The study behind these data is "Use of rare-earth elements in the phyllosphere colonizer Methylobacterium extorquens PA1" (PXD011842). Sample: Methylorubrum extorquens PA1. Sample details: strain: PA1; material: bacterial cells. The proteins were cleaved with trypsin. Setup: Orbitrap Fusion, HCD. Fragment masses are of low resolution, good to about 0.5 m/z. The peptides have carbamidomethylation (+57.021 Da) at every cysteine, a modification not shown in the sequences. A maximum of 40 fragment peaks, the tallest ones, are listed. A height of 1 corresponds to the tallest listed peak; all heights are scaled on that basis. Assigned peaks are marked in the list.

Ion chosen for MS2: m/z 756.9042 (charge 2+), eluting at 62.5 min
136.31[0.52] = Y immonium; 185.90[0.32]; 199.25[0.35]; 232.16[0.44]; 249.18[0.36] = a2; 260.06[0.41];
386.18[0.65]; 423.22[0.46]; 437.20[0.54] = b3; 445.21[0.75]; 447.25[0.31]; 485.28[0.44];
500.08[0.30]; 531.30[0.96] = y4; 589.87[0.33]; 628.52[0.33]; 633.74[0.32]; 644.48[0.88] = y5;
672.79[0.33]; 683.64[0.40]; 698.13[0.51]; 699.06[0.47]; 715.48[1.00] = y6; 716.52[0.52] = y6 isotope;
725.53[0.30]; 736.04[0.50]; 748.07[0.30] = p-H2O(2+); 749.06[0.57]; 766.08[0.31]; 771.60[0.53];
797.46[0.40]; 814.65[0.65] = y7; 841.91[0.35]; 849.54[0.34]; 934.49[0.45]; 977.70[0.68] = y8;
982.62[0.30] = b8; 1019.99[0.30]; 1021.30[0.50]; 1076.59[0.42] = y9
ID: LYCVYVAIGQK[+43.0058]R (0.90)
PTMs: carbamylation on K11; Molecular formula: C68H109N19O18S; Calculated monoisotopic mass: 1511.7919 Da; Cleavages seen: 6 of 11; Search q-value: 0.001; Protein: ATP synthase subunit alpha (atpA, A9W2R3); Taxon: Methylorubrum extorquens; Measured neutral mass: 1511.794 Da; Residues the ladder does not order: L1-C3, G9-R12